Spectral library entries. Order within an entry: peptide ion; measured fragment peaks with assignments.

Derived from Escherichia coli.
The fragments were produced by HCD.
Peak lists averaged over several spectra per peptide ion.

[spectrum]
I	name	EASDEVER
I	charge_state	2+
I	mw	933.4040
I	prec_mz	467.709
|| Peak m/z || rel. int. || Annotation ||
|| 101.0713 || 0.08 ||  ||
|| 102.0551 || 0.38 || a1 ||
|| 110.0712 || 0.54 ||  ||
|| 116.0708 || 0.07 ||  ||
|| 120.0809 || 0.10 ||  ||
|| 129.1020 || 0.64 ||  ||
|| 130.0861 || 0.22 ||  ||
|| 147.1127 || 0.38 ||  ||
|| 155.0811 || 0.60 ||  ||
|| 157.0606 || 0.19 ||  ||
|| 158.0924 || 0.14 || y1-NH3 ||
|| 171.0764 || 0.16 ||  ||
|| 173.0915 || 0.63 || a2 ||
|| 175.0712 || 0.17 || internal-SD-CO ||
|| 175.1185 || 1.00 || y1 ||
|| 183.0758 || 0.43 || b2-H2O ||
|| 183.1131 || 0.05 ||  ||
|| 185.0557 || 0.10 || internal-SD-H2O ||
|| 189.0867 || 0.23 ||  ||
|| 199.0715 || 0.07 ||  ||
|| 201.0865 || 0.15 || b2 ||
|| 203.0657 || 0.34 || internal-SD ||
|| 217.0813 || 0.20 || internal-DE-CO ||
|| 218.1494 || 0.15 ||  ||
|| 226.1189 || 0.06 ||  ||
|| 245.0764 || 0.19 || internal-DE ||
|| 269.1248 || 0.08 ||  ||
|| 270.1080 || 0.15 || b3-H2O ||
|| 286.1504 || 0.11 || y2-H2O ||
|| 287.1347 || 0.11 || y2-NH3 ||
|| 304.1607 || 0.66 || y2 ||
|| 321.1186 || 0.14 ||  ||
|| 332.1083 || 0.19 || internal-SDE ||
|| 367.1237 || 0.16 ||  ||
|| 385.1347 || 0.15 || b4-H2O ||
|| 403.2289 || 0.80 || y3 ||
|| 514.2605 || 0.31 || y4-H2O ||
|| 532.2711 || 0.90 || y4 ||
|| 629.2875 || 0.11 || y5-H2O ||
|| 647.2975 || 0.60 || y5 ||
|| 716.3210 || 0.11 || y6-H2O ||
|| 734.3290 || 0.91 || y6 ||
|| 805.3667 || 0.13 || y7 ||
Conf.: firm